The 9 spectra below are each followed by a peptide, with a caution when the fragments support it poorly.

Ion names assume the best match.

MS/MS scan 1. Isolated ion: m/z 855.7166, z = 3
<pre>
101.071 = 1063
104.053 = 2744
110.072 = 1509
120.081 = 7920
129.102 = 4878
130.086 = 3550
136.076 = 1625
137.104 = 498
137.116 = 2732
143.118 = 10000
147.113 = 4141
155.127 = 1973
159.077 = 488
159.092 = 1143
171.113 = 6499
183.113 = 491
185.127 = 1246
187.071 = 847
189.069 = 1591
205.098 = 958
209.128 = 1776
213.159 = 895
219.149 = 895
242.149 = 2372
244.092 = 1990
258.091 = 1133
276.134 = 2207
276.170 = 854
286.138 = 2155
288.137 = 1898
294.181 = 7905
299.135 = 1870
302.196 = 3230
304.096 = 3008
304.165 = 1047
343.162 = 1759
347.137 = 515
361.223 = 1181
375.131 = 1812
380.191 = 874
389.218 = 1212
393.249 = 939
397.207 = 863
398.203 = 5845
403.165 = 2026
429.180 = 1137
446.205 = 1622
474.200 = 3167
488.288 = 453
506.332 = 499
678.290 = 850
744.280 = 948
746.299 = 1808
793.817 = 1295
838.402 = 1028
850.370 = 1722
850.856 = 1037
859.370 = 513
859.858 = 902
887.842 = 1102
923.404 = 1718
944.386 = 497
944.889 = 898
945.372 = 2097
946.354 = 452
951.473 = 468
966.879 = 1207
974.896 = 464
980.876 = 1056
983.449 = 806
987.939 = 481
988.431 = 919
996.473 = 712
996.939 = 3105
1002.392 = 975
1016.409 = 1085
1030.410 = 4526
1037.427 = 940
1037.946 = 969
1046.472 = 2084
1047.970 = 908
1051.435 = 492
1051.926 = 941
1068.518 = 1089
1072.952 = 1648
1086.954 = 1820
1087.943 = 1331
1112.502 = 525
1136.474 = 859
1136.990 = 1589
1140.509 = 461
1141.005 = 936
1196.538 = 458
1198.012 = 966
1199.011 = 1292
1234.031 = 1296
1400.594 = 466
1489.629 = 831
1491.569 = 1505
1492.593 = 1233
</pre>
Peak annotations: 101.071: Imm-Q; 104.053: Imm-M; 120.081: Imm-F; 129.102: y1-H2O; 130.086: y1-NH3; 143.118: a2; 147.113: y1; 171.113: b2; 242.149: int. GAL; 244.092: int. ADG; 276.134: int. FGA; 276.170: y2-H2O; 286.138: b3; 288.137: int. GMV; 294.181: y2; 304.096: int. DGM; 304.165: int. VFG; 343.162: b4; 375.131: int. ADGM; 389.218: int. FGAL; 393.249: y3; 403.165: int. DGMV; 446.205: a5; 474.200: b5; 488.288: int. QLVF; 506.332: y4; 746.299: y12²⁺; 850.370: y14-H2O²⁺; 850.856: y14-NH3²⁺; 859.370: y14²⁺; 923.404: y16²⁺; 987.939: y17-H2O²⁺; 988.431: y17-NH3²⁺; 996.939: y17²⁺; 1046.472: y18²⁺; 1140.509: y20²⁺; 1141.005: y20²⁺+i; 1198.012: y21²⁺; 1491.569: y12
Match: VADGMVFGALLPC(+57.02)EEC(+57.02)SGQLVFK, carrying a calcium ion in place of two protons (+37.947 Da) at an undetermined site (0.90)

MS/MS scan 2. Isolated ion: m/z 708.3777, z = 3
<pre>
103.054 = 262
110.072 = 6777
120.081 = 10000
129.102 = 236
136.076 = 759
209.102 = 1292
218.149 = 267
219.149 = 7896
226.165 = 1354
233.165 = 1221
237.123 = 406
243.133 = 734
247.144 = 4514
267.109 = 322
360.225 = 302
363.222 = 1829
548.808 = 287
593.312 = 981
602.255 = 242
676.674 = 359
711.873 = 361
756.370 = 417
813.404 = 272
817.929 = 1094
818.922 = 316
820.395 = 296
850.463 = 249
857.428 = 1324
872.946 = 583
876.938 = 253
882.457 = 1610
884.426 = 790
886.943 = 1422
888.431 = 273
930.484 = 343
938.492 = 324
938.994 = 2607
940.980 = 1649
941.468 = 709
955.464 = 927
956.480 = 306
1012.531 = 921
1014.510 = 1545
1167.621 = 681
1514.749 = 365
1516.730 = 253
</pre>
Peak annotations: 110.072: Imm-H; 120.081: Imm-F; 136.076: Imm-Y; 209.102: int. HA; 219.149: a2; 226.165: y2; 243.133: int. LE; 247.144: b2; 267.109: int. EH; 360.225: b3; 363.222: y3; 548.808: b9²⁺; 593.312: y5; 756.370: y6; 817.929: y14²⁺; 857.428: y7; 882.457: y15²⁺; 930.484: y16-NH3²⁺; 938.492: y8-H2O; 938.994: y16²⁺; 940.980: b16-NH3²⁺; 956.480: y8; 1012.531: y17²⁺; 1167.621: b10
Match: VFLENVIR(+10.01)DAVTYTEHAK(+8.01) (0.99)

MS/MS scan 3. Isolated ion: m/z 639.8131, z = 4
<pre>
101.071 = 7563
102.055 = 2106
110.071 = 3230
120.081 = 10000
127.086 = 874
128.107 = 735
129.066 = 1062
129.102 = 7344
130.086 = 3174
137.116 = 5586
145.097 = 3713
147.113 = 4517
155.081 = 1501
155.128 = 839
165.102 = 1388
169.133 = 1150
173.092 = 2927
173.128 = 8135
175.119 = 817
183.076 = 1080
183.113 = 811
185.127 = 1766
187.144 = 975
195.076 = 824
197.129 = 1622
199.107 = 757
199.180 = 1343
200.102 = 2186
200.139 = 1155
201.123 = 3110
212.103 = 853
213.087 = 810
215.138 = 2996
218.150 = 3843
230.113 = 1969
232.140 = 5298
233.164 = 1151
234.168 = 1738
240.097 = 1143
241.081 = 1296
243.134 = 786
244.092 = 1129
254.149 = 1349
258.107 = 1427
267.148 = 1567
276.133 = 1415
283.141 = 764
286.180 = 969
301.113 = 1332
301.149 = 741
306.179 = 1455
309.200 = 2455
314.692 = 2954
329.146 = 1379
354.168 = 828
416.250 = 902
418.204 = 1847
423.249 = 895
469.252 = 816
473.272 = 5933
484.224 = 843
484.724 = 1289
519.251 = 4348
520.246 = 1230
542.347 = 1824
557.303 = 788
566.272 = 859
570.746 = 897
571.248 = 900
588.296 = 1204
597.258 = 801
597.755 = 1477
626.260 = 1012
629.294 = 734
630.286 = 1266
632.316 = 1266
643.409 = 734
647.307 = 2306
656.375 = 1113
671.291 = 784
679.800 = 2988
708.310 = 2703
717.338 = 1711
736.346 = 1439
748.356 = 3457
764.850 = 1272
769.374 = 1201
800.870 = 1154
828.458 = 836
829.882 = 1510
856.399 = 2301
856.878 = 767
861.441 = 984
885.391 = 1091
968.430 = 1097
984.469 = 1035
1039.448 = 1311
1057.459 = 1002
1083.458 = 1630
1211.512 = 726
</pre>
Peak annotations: 101.071: Imm-Q; 102.055: Imm-E; 110.071: Imm-H; 120.081: Imm-F; 129.102: b2²⁺; 130.086: y1-NH3; 147.113: y1; 200.139: y2-H2O; 201.123: y2-NH3; 218.150: y2; 283.141: int. TAQ-H2O; 301.149: int. TAQ; 329.146: int. AQE; 416.250: y4; 473.272: y5; 484.724: y9²⁺; 557.303: b4; 588.296: y6; 597.258: y11-H2O²⁺; 597.755: y11-NH3²⁺; 656.375: b5; 671.291: y12-NH3²⁺; 679.800: y12²⁺; 717.338: y7; 736.346: y13²⁺; 800.870: y14²⁺; 828.458: b7; 968.430: y9; 1083.458: y10; 1211.512: y11
Match: KKD(+57.02)QVTAQEIFQDNHEDGPTAK (0.35); KK(+57.02)DQVTAQEIFQDNHEDGPTAK (0.25); (+57.02)-KKDQVTAQEIFQDNHEDGPTAK (0.10); K(+57.02)KDQVTAQEIFQDNHEDGPTAK (0.05)
These differ only in where the modification sits.

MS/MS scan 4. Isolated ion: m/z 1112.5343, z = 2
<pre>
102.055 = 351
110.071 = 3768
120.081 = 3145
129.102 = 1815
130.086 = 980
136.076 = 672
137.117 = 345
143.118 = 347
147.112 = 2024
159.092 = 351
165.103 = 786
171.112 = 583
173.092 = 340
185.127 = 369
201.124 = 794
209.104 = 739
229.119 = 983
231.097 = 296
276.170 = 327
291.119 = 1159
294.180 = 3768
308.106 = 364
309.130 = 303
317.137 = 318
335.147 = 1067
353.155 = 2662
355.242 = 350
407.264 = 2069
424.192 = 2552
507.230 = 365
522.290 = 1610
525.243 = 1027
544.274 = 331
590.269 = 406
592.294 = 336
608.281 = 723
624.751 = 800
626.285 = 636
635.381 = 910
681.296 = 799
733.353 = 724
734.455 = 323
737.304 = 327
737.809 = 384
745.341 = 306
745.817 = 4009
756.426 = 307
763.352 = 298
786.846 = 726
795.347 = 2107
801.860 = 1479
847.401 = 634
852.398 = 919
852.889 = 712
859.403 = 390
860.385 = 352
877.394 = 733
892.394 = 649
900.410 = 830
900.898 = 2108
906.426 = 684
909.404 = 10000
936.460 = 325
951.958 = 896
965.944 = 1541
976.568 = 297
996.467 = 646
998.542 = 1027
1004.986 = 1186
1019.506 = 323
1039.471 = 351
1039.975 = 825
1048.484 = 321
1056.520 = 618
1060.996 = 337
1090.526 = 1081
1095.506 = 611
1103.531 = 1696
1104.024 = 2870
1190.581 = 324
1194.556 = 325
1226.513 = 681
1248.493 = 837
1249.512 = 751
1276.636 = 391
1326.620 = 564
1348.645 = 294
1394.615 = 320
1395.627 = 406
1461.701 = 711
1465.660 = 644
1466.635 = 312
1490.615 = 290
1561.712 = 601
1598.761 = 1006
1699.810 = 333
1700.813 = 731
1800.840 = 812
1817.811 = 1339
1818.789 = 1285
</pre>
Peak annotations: no ion series assigned
Match: unidentified

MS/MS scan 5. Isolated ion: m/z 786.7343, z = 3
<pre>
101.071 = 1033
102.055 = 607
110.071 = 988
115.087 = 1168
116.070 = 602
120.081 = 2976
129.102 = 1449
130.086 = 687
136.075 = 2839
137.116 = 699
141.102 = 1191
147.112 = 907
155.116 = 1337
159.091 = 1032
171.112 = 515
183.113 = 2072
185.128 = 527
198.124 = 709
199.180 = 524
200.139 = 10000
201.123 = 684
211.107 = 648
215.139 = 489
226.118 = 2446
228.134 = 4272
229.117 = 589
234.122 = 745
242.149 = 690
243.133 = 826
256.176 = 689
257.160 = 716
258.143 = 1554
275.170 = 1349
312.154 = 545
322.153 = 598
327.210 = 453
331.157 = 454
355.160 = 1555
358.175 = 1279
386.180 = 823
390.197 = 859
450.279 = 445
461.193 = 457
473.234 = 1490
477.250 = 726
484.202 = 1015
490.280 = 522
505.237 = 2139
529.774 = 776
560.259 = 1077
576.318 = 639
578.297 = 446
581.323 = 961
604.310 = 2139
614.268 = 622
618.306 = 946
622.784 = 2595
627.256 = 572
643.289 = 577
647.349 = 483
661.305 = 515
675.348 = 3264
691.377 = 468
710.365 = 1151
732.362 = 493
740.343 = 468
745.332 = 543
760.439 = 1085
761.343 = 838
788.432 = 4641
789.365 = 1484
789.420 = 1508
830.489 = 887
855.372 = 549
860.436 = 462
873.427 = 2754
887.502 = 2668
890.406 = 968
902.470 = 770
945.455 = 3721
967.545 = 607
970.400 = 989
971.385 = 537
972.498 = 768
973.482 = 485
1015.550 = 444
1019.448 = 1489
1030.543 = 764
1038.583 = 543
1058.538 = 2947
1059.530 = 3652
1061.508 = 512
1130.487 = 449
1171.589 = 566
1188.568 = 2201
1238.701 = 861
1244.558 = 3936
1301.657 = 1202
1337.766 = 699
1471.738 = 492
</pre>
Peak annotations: 101.071: Imm-Q; 102.055: Imm-E; 120.081: Imm-F; 129.102: y1-H2O; 130.086: y1-NH3; 136.075: Imm-Y; 147.112: y1; 200.139: a2; 211.107: b2-NH3; 228.134: b2; 257.160: y2-H2O; 258.143: y2-NH3; 275.170: y2; 355.160: int. PQE; 358.175: int. PPY; 390.197: y3; 578.297: int. PYFVA; 604.310: int. PPYFV; 614.268: y10-NH3²⁺; 618.306: y5; 622.784: y10²⁺; 627.256: int. PQEE(+14.02)E; 675.348: int. PPYFVA; 691.377: int. PYFVAL; 732.362: b6; 740.343: int. PQEE(+14.02)EL; 890.406: y7; 902.470: b8; 1015.550: b9; 1019.448: y8; 1130.487: y9-NH3; 1244.558: y10
Match: NIPPYFVALVPQEE(+14.02)ELDDQK (0.45); NIPPYFVALVPQEEE(+14.02)LDDQK (0.45)
These differ only in where the modification sits.

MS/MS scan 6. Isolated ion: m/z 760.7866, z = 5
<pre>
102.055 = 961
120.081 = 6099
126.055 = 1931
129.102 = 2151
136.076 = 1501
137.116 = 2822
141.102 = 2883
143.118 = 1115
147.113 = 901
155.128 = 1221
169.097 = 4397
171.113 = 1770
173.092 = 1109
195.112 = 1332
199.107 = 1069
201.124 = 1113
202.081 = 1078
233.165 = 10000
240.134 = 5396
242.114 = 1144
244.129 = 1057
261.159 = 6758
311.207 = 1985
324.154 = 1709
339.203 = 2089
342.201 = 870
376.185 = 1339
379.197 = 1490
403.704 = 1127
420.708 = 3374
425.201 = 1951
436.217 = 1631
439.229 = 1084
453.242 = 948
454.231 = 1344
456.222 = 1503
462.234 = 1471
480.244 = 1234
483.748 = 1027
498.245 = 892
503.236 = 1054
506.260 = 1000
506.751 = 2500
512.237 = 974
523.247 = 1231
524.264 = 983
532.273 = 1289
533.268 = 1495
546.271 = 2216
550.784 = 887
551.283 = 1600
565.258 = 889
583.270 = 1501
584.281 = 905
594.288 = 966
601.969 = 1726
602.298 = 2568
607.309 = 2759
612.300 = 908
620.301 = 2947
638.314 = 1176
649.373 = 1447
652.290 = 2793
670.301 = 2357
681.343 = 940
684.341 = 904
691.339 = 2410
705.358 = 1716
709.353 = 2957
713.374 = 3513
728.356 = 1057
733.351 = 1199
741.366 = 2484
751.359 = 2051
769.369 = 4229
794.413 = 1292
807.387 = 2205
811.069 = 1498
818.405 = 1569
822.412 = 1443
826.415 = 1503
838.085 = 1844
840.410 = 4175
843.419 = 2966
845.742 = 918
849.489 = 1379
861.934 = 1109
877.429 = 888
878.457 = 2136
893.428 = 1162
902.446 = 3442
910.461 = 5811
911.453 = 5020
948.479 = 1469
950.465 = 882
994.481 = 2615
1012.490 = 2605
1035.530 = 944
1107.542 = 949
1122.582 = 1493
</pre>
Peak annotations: 102.055: Imm-E; 120.081: Imm-F; 137.116: y1-H2O; 155.128: y1; 233.165: a2; 240.134: int. APA; 244.129: int. AAT; 261.159: b2; 324.154: int. PPE; 339.203: int. PAAV; 379.197: int. PPPS; 425.201: int. PPET; 453.242: int. PAAVN; 454.231: int. PPSTA; 480.244: int. PPPST; 503.236: y4; 512.237: int. PPETS; 551.283: y16³⁺; 583.270: int. PPETSA; 607.309: y18³⁺; 649.373: y6-CH4SO; 684.341: y13²⁺; 713.374: y6; 741.366: y14²⁺; 794.413: y16-CH4SO²⁺; 811.069: y25³⁺; 826.415: y16²⁺; 843.419: b8; 849.489: y7; 861.934: y17²⁺; 878.457: y18-CH4SO²⁺; 910.461: y18²⁺; 1035.530: y9; 1122.582: y10
Match: IFPPETSASVAATPPPSTASAPAAVNSSASADK(+8.01)PLSNM(+15.99)K(+8.01) (0.90)

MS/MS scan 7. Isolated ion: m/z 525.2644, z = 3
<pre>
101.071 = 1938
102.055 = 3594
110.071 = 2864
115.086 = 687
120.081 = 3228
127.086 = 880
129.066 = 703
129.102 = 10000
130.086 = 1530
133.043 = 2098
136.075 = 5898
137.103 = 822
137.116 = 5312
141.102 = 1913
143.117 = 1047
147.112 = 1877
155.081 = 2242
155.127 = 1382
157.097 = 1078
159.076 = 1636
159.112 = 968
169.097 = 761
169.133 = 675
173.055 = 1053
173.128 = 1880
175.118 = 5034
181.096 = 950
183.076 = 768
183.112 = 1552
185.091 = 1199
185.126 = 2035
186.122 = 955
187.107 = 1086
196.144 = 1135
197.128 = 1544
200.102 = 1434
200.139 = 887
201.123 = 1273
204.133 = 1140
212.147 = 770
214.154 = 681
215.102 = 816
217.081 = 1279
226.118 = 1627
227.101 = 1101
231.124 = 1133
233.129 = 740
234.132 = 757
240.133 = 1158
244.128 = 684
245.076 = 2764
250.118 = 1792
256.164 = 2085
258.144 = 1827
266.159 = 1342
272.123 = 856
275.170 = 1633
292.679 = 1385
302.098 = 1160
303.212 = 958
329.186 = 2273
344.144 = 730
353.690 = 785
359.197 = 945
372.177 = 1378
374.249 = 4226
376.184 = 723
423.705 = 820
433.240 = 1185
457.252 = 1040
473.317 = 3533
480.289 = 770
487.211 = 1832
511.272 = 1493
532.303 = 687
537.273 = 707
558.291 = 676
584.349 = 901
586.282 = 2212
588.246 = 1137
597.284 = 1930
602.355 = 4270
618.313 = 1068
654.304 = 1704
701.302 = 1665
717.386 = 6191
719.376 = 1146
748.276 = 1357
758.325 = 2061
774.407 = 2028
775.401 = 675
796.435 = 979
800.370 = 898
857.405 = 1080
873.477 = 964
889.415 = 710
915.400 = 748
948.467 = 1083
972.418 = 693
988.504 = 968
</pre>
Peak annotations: 102.055: Imm-E; 129.102: y1-H2O; 130.086: y1-NH3; 147.112: y1; 159.112: y3²⁺; 200.139: y2-H2O; 201.123: y2-NH3; 359.197: y6²⁺; 457.252: b4; 618.313: y5; 717.386: y6; 774.407: y7; 857.405: b8; 889.415: y8; 988.504: y9
Match: RKGDEVDGVDE(+57.02)VAK (0.20); RKGDEVDGVD(+57.02)EVAK (0.15)
These differ only in where the modification sits.

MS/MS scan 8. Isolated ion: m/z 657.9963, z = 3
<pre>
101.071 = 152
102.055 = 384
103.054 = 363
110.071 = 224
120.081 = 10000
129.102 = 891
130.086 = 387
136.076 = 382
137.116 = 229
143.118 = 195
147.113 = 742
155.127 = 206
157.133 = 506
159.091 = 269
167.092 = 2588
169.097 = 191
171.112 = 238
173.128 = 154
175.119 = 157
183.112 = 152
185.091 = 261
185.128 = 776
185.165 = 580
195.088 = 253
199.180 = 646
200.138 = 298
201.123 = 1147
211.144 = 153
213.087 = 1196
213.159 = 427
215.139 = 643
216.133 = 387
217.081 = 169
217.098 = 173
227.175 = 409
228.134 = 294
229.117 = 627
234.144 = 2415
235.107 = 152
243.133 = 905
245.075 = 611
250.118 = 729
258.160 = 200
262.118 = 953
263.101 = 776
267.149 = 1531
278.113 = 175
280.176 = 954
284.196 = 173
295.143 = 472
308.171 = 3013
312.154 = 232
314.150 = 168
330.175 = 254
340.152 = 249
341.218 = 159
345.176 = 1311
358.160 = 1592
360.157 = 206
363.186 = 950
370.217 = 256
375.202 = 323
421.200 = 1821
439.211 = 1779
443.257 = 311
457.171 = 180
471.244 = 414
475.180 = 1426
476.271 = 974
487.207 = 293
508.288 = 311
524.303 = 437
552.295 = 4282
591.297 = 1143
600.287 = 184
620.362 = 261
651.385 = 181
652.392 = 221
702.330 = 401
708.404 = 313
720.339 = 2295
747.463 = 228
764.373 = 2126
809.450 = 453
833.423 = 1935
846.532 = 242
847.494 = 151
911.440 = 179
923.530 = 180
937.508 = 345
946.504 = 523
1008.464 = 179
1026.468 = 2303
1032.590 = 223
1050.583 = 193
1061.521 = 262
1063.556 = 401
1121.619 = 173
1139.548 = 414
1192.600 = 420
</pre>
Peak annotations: 102.055: Imm-E; 110.071: Imm-H; 120.081: Imm-F; 129.102: y1-H2O; 130.086: y1-NH3; 147.113: y1; 167.092: a1; 185.091: int. PD-CO; 195.088: b1; 199.180: int. LL-CO; 201.123: int. DL-CO; 211.144: int. LP; 213.087: int. PD; 215.139: int. LE-CO; 216.133: y2-H2O; 217.081: int. ES; 227.175: int. LL; 229.117: int. DL; 234.144: y2; 235.107: int. DF-CO; 243.133: int. LE; 245.075: int. ED; 263.101: int. DF; 280.176: a2; 308.171: b2; 340.152: int. LED-H2O; 345.176: y3-H2O; 358.160: int. LED; 360.157: int. PDF; 363.186: y3; 421.200: b3-H2O; 439.211: b3; 471.244: int. DLLE; 475.180: int. PDFD; 476.271: y4; 524.303: a4; 552.295: b4; 591.297: y5; 702.330: y6-H2O; 720.339: y6; 764.373: b6; 833.423: y7; 911.440: b7; 946.504: y8; 1008.464: b8-H2O; 1026.468: b8; 1139.548: b9
Match: (+57.02)-HLMLPDFDLLEDIESK (0.45); H(+57.02)LMLPDFDLLEDIESK (0.45)
These differ only in where the modification sits.

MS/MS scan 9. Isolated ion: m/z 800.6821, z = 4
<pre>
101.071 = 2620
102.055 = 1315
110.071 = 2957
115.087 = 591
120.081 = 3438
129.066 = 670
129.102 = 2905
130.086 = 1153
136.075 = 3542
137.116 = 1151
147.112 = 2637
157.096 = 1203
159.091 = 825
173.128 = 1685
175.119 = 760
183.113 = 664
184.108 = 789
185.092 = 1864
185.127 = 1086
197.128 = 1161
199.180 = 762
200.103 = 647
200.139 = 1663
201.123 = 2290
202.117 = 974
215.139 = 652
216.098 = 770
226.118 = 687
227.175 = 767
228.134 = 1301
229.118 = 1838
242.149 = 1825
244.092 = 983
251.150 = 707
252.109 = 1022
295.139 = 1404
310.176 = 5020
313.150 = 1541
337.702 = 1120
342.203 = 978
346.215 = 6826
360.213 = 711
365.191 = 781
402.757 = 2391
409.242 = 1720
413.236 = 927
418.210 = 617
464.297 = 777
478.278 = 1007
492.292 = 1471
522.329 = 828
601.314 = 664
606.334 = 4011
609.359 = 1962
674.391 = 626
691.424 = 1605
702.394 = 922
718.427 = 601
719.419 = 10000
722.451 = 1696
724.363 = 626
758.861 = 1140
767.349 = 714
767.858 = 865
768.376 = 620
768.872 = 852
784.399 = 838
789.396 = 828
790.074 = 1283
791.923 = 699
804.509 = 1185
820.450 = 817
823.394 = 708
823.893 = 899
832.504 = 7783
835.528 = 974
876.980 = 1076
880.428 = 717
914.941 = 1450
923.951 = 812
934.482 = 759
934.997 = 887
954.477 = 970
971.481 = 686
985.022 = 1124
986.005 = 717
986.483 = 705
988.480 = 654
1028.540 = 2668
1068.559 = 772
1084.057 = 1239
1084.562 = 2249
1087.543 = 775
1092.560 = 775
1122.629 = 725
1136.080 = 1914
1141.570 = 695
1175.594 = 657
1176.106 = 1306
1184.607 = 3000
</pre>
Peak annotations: 101.071: a2; 102.055: Imm-E; 110.071: Imm-H; 129.066: b2; 129.102: y1-H2O; 130.086: y1-NH3; 136.075: Imm-Y; 147.112: y1; 157.096: int. VG; 173.128: int. LS-CO; 183.113: int. LS-H2O; 185.092: int. PS; 199.180: int. LL-CO; 200.139: int. NI-CO; 201.123: int. LS; 216.098: int. SQ; 227.175: int. LL; 228.134: int. NI; 229.118: int. DL; 242.149: b3; 251.150: int. LH; 252.109: int. HN; 295.139: int. PSQ-H2O; 310.176: y2; 313.150: int. PSQ; 360.213: b7²⁺; 365.191: int. LHN; 409.242: y3; 464.297: a5; 478.278: int. LLHN; 492.292: b5; 522.329: y4; 606.334: b6; 609.359: y5; 691.424: a7; 702.394: b7-NH3; 719.419: b7; 722.451: y6; 790.074: y21³⁺; 804.509: a8; 820.450: y14²⁺; 832.504: b8; 835.528: y7; 876.980: y15²⁺; 985.022: y17²⁺; 1028.540: y18²⁺; 1084.057: y19-NH3²⁺; 1084.562: y19-NH3²⁺+i; 1092.560: y19²⁺; 1122.629: y10; 1136.080: y20²⁺; 1175.594: y21-H2O²⁺; 1176.106: y21-NH3²⁺; 1184.607: y21²⁺
Match: AGLLHNILPSQSTDLH(+57.02)HSVGTELLSLVYK (0.30); AGLLHNILPSQSTDLHH(+57.02)SVGTELLSLVYK (0.30); AGLLHNILPSQSTDLHHSVGTE(+57.02)LLSLVYK (0.10); AGLLHNILPSQSTD(+57.02)LHHSVGTELLSLVYK (0.05)
These differ only in where the modification sits.

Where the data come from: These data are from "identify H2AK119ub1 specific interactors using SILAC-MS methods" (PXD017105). Taxonomy: Homo sapiens. The study seeks nuclear proteins that bind specifically to nucleosomes carrying H2A lysine 119 monoubiquitination. Immobilised unmodified H2A or H2AK119ub1 mononucleosomes were incubated with SILAC light or heavy 293T nuclear extracts, and the pull-downs were combined and analysed in forward and label-swapped reverse experiments, each in duplicate. Recorded for this sample: strain: HEK293T; material: nuclear extract pull-down; extract: mononucleosome pull-down, in-gel digest; bait: H2AK119ub1 mononucleosome and unmodified H2A mononucleosome mixed. Proteins were subjected to digestion with trypsin. For these measurements the instrument was Q Exactive and fragmentation was done by HCD.